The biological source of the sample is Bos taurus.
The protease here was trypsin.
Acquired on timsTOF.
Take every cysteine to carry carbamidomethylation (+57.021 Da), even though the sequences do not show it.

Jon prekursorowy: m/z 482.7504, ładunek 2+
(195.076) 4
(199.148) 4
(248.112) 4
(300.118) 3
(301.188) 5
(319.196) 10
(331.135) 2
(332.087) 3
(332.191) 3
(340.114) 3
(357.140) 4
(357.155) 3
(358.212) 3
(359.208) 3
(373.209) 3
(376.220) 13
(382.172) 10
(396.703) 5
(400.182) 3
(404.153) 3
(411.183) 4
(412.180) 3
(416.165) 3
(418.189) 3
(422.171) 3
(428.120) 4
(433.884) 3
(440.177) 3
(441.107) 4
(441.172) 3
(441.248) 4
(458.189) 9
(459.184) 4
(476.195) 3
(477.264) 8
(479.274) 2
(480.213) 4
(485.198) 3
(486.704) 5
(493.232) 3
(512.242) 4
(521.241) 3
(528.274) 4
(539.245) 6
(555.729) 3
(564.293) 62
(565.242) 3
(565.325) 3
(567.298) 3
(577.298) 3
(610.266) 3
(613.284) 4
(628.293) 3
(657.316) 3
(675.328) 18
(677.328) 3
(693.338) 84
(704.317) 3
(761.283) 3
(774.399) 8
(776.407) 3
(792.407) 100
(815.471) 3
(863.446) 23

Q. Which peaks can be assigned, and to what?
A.
301.188 y3-H2O+
319.196 y3+
358.212 y4-H2O+
376.220 y4+
396.703 y8++
477.264 y5+
564.293 y6+
628.293 b7-H2O+
675.328 y7-H2O+
693.338 y7+
774.399 y8-H2O+
792.407 y8+
863.446 y9+

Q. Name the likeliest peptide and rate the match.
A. TAVESTGTAK, firm, 99%

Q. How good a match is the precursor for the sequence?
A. The error is -1.1 ppm, given a calculated m/z of 482.7509.

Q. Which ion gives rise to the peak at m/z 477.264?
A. The ion y5+ accounts for m/z 477.264: the last 5 residues (TGTAK), charge 1+.

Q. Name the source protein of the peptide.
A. Major vault protein (MVP, Q3SYU9), residues 714 to 723.